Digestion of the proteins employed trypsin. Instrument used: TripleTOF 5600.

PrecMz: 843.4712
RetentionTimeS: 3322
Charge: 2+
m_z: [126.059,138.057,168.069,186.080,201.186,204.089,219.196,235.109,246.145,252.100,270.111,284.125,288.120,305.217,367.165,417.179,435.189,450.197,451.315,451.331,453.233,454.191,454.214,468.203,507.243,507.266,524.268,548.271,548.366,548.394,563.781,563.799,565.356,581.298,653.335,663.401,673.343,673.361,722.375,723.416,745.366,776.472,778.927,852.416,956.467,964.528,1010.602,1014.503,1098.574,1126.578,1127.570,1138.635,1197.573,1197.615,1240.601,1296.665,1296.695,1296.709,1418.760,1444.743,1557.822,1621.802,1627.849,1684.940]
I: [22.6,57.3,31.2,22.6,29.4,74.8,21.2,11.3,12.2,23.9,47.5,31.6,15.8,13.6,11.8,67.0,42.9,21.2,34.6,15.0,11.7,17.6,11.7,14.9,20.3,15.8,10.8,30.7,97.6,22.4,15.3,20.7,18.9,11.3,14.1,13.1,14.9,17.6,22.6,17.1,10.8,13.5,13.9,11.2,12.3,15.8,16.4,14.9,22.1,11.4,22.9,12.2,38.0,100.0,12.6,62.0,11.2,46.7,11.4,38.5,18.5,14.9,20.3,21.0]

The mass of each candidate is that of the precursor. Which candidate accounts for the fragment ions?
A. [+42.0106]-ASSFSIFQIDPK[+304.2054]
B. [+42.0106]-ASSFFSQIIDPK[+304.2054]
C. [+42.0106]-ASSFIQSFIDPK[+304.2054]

C fits best. How many b and y ions does each candidate match? 6 for A, 6 for B and 9 for C.

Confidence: secure, 99%
Fragment annotation: 270.11 b3-H2O, 288.12 b3, 417.18 b4-H2O, 435.19 b4, 451.32 y1, 548.27 b5, 548.37 y2, 663.40 y3, 745.37 b7-H2O, 776.47 y4, 1010.60 y6, 1138.64 y7